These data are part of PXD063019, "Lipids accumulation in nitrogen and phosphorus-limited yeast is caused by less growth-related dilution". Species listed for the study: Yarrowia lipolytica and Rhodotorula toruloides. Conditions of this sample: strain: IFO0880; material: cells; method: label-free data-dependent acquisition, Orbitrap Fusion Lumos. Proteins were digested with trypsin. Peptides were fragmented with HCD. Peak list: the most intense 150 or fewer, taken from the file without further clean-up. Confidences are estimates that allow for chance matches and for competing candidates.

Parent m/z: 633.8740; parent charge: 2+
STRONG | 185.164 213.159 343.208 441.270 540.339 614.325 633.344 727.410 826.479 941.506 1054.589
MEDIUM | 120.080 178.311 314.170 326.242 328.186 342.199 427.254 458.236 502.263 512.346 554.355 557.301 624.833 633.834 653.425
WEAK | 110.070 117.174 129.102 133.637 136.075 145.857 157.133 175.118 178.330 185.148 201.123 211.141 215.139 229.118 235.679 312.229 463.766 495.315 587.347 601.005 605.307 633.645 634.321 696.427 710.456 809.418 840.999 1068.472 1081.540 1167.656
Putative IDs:
#1 VLLDVLGVDPAR | 0.99
Modified residues: none
Elemental formula: C57H99N15O17
Calculated mass: 1265.7343 Da
Matched intensity: 72%
Bond coverage: 9 of 11
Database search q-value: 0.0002
Taxon: Rhodotorula toruloides
Order not shown by the fragments: V1-L2, P10-A11
Fragment matches: y1 175.12, y3 343.21, y4 458.24, y5 557.30, y6 614.33, y7 727.41, y8 826.48, y9 941.51, y10 1054.59, b2 213.16, b3 326.24, b4 441.27, b5 540.34, b6 653.43, a2 185.16, a5 512.35, LD-CO internal 201.12, LD internal 229.12, LDV internal 328.19